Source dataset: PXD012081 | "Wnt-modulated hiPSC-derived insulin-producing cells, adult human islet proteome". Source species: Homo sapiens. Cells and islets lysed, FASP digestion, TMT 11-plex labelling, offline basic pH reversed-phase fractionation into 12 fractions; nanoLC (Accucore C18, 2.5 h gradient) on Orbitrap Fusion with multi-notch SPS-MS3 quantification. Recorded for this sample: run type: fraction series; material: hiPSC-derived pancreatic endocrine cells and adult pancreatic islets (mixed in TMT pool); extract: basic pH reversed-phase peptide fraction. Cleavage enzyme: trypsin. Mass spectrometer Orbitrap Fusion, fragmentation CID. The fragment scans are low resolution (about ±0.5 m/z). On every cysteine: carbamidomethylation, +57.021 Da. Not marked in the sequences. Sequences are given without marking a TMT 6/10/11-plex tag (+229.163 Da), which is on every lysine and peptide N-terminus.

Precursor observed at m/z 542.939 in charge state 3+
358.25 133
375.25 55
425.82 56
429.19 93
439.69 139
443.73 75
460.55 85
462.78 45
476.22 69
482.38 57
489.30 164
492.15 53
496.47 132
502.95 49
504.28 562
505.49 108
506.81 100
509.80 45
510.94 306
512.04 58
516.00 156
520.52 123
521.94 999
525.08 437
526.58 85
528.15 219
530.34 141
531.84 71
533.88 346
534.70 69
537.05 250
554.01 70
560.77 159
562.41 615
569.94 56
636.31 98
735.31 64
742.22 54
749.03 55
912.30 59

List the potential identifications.
HHPNYLM(+15.99)ANER, secure

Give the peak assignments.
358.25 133 b(4)++
375.25 55 y(6)++
425.82 56 ?
429.19 93 ?
439.69 139 b(5)++
443.73 75 ?
460.55 85 ?
462.78 45 ?
476.22 69 a(2)
482.38 57 ?
489.30 164 y(4)
492.15 53 ?
496.47 132 b(6)++
502.95 49 ?
504.28 562 b(2)
505.49 108 ?
506.81 100 ?
509.80 45 ?
510.94 306 ?
512.04 58 ?
516.00 156 ?
520.52 123 ?
521.94 999 ?
525.08 437 ?
526.58 85 ?
528.15 219 ?
530.34 141 ?
531.84 71 ?
533.88 346 ?
534.70 69 ?
537.05 250 precursor-H2O+++
554.01 70 ?
560.77 159 b(7)-H2O++
562.41 615 y(9)++
569.94 56 b(7)++
636.31 98 y(5)
735.31 64 ?
742.22 54 ?
749.03 55 ?
912.30 59 y(7)

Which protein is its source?
Isoform 2 of Protein RUFY3 (RUFY3, Q7L099-2), residues 119 to 129.

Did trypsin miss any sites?
Zero missed sites.